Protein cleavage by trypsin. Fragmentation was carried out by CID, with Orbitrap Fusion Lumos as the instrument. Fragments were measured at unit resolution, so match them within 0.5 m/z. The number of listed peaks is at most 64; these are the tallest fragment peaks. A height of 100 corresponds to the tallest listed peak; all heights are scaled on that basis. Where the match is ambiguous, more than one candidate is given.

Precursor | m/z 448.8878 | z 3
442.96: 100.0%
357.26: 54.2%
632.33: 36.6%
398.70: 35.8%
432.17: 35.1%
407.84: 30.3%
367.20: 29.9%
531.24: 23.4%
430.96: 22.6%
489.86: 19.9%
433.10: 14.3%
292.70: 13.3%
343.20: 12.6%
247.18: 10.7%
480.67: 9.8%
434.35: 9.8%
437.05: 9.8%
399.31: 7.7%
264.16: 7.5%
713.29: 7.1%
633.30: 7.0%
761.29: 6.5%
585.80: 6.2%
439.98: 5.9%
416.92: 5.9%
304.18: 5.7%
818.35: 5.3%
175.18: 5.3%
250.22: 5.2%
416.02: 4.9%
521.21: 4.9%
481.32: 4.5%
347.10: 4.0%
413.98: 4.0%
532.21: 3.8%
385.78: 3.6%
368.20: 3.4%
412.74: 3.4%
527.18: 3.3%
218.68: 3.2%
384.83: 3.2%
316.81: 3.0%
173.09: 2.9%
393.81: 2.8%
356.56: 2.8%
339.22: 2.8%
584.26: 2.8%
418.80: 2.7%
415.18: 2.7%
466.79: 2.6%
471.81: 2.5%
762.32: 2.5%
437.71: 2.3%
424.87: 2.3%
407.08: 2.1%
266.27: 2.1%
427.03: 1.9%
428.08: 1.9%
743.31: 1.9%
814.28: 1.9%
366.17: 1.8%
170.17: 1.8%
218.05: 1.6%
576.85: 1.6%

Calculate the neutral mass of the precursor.
The expression (m/z − 1.00728) × 3 evaluates to 1343.642 Da.

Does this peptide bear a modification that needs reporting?
Yes. The peptide carries the following: a TMT 6/10/11-plex tag on the N-terminus and carbamidomethylation on C2.

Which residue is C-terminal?
Arginine, R.

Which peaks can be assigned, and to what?
y1	175.18
y4^2	266.27
b3^2	292.70
y2	304.18
y5^2	316.81
a1	339.22
b4^2	357.26
b1	367.20
b1 isotope	368.20
b5-H2O^2	398.70
b5^2	407.84
y3	432.17
y3 isotope	433.10
p-H2O^3	442.96
y8-H2O^2	480.67
y8^2	489.86
b7^2	521.21
b2	527.18
y4	531.24
y4 isotope	532.21
b3	584.26
b8^2	585.80
y5	632.33
y5 isotope	633.30
b4	713.29
y6	761.29
y6 isotope	762.32
b5	814.28
y7	818.35

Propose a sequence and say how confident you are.
1. (tmt)-HC(cam)GETVQER, 99%

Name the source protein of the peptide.
Complex I assembly factor TIMMDC1, mitochondrial (Timmdc1, Q6AY94), residues 212 to 220.